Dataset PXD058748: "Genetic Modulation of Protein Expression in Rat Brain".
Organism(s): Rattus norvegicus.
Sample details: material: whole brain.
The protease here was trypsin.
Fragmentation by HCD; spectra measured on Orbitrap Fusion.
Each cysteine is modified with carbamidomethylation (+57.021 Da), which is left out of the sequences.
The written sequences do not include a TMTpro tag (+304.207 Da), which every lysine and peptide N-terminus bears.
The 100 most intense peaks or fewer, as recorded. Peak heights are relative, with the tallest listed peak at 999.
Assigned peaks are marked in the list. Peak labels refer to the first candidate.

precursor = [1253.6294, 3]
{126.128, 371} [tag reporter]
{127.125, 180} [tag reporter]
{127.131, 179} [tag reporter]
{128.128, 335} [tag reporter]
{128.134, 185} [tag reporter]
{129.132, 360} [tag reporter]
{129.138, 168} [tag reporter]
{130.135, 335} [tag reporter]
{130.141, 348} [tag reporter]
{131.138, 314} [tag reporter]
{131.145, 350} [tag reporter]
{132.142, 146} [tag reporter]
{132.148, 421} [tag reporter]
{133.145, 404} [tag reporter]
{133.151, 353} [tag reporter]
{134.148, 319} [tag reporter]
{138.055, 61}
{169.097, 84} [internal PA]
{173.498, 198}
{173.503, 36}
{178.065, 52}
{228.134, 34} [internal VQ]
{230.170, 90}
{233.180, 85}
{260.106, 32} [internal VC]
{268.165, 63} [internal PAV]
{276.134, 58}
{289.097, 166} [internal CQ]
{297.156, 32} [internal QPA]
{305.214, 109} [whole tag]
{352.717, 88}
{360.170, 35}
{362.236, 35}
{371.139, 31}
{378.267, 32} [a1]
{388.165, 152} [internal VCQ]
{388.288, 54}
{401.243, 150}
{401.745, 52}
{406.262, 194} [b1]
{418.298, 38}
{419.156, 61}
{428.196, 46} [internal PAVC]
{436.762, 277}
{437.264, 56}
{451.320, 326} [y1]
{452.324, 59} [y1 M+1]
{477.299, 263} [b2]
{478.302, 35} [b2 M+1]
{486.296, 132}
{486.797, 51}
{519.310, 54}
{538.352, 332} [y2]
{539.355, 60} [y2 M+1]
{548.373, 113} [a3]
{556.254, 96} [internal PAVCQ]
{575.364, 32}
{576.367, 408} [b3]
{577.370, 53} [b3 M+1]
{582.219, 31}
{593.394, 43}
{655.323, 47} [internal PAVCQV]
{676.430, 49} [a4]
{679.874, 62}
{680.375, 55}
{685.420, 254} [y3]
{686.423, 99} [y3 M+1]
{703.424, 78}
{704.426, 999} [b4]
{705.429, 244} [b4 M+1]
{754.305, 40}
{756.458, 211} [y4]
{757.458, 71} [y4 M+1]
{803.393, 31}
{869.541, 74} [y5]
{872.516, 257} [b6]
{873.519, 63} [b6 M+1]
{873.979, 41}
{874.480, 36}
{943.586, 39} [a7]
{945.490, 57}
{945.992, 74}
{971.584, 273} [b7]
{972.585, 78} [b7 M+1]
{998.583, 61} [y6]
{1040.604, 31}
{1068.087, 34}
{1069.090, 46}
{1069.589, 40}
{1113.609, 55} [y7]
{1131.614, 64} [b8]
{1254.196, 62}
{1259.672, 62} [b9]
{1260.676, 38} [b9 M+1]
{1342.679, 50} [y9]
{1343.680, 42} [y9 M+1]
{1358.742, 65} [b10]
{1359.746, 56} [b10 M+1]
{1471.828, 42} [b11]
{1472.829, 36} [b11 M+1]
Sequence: TAVQPAVCQVIGM[Oxidation]YDYTAQNDDELAFSK
Assignment confidence: fairly confident, 90%
Modified residues: oxidation on M13; Share of listed intensity explained: 81%; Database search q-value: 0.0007; Protein match: Intersectin-1 (Itsn1, Q9WVE9); Position in protein: 1143-1170; Taxon: Rattus norvegicus; Order not shown by the fragments: P5-A6, G12-Q19, N20-D21